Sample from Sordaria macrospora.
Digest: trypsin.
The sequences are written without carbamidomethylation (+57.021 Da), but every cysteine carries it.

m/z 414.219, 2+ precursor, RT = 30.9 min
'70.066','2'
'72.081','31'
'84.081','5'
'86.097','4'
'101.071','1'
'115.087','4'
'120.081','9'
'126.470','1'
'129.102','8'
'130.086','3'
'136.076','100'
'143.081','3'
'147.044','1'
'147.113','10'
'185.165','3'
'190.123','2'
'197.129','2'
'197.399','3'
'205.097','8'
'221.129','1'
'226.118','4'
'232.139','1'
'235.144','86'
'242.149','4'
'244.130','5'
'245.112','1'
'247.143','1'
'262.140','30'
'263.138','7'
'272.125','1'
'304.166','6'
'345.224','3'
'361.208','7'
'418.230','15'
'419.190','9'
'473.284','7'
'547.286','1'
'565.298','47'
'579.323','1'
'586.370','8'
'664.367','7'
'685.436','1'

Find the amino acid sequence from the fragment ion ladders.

Since the precursor at m/z 414.219 has charge 2+, its neutral mass is 826.423 Da.

y ladder, starting at 19.018 for water plus a proton, read from the C-terminus:
y1 147.113: +128.095 = K
y2 262.140: +115.027 = D
y3 361.208: +99.068 = V
y4 418.230: +57.022 = G
y5 565.298: +147.068 = F
y6 664.367: +99.069 = V
MH+ - last y ion: 163.06 = Y

The sequence assigned to this spectrum is YVFGVDK, and its computed mass is 826.423 Da.

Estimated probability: 0.99
Fragment ions:
imm(Y)	136.076
a2	235.144
y5	565.298
imm(V)	72.081
y2	262.140
y4	418.230
y1	147.113
imm(F)	120.081
internal FGVD	419.190
y1-H2O	129.102
internal FG	205.097
y6	664.367
b2	263.138
y3	361.208
internal VFG	304.166
imm(K-NH3)	84.081
y2-H2O	244.130
y1-NH3	130.086
y5-H2O	547.286
internal GVD	272.125
y2-NH3	245.112
internal VF	247.143